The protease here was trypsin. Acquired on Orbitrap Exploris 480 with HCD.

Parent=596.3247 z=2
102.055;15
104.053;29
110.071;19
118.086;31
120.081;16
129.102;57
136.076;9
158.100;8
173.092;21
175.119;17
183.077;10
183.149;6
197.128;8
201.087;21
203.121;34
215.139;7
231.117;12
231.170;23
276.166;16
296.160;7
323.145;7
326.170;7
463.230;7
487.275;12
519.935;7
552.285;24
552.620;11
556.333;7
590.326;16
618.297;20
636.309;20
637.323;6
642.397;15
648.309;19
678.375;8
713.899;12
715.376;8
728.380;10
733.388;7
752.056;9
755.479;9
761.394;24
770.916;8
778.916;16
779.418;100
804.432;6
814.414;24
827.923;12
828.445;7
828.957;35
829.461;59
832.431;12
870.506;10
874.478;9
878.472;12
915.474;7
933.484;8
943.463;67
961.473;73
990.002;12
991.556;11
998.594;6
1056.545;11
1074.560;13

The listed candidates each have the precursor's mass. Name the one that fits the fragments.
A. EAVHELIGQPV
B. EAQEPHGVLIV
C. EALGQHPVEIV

C, EALGQHPVEIV.

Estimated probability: 99%
What each peak is:
a1	102.06
immonium H	110.07
y1	118.09
a2	173.09
b2-H2O	183.08
b2	201.09
y2	231.17
b3-H2O	296.16
internal-GQH	323.15
internal-PVE	326.17
internal-HPVE	463.23
y9-H2O^2	487.28
y5	556.33
b6-H2O	618.30
b6	636.31
y7-NH3	804.43
b8-H2O	814.41
b8	832.43
y8	878.47
a9	933.48
b9-H2O	943.46
b9	961.47
y9	991.56
b10-H2O	1056.55
b10	1074.56